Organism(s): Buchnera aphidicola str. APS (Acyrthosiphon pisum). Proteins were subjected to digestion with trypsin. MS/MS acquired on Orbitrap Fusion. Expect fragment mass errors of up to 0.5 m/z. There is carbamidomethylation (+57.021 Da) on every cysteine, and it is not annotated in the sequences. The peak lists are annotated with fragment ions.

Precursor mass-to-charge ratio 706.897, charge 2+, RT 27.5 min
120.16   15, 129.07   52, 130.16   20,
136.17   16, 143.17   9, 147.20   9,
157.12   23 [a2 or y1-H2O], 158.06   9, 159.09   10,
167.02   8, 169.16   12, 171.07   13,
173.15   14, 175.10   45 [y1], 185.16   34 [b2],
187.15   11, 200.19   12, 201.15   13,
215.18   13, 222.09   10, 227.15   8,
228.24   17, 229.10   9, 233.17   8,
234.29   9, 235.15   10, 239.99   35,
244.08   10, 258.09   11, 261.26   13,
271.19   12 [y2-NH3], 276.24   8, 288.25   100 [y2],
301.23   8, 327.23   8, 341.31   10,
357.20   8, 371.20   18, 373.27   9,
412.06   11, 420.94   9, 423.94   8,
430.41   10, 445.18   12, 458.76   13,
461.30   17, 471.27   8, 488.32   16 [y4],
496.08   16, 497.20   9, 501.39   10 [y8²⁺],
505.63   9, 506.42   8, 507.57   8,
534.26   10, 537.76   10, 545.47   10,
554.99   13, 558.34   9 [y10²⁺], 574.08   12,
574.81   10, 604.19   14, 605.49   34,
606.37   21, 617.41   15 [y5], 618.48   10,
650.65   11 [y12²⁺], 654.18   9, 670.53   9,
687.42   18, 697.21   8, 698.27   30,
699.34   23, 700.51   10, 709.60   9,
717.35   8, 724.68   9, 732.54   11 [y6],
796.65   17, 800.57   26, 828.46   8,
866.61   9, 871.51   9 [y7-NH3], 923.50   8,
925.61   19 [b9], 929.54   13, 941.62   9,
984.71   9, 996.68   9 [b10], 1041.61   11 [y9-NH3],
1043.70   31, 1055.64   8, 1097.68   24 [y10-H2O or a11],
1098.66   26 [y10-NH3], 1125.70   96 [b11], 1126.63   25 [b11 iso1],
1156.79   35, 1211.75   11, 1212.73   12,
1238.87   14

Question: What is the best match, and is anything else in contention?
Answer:
1) IALGGIRDEAEIR (high, 99%)